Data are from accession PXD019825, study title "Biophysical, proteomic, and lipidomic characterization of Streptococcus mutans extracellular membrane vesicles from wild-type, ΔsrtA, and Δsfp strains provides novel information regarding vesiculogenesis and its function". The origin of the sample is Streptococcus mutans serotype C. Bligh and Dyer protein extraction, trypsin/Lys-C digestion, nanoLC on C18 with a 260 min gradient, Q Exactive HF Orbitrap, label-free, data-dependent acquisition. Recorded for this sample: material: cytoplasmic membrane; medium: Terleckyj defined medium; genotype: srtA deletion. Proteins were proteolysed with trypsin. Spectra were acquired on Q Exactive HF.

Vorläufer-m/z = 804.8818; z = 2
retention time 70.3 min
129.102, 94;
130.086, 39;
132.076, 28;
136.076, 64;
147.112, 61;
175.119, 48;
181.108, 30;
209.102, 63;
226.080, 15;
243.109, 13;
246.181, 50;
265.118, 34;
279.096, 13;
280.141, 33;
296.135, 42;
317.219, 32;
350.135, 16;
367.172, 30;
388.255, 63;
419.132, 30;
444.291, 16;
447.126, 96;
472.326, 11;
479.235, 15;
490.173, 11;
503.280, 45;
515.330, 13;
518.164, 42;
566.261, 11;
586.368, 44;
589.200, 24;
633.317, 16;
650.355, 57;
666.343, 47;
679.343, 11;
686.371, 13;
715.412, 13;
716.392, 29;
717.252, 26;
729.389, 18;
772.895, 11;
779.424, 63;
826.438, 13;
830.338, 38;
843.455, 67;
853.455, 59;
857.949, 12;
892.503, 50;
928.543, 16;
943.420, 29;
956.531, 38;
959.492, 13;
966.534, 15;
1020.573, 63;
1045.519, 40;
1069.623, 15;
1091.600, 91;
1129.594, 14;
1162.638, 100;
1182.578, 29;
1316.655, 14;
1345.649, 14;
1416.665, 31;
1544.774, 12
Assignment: C(triox)SAHAAQILYDAAVK
Posterior probability: 90%
Alternatives: -
Chemical formula: C68H109N19O24S
Backbone bonds with an ion: 13 of 14
Protein match: Aldehyde-alcohol dehydrogenase (adhE, A0AAX1K2M4)
Species: Streptococcus mutans
Assignments: 129.102: y1-18, 130.086: y1-17, 136.076: imm Y, 147.112: y1, 181.108: int. AH-28, 209.102: int. AH, 246.181: y2, 279.096: int. YD, 280.141: int. AHA, 296.135: int. SAH, 317.219: y3, 350.135: b7-18^2, 367.172: int. SAHA, 388.255: y4, 419.132: a4, 447.126: b4, 503.280: y5, 518.164: b5, 589.200: b6, 650.355: y12^2, 666.343: y6, 717.252: b7, 729.389: y14^2, 779.424: y7, 830.338: b8, 892.503: y8, 943.420: b9, 1020.573: y9, 1091.600: y10, 1162.638: y11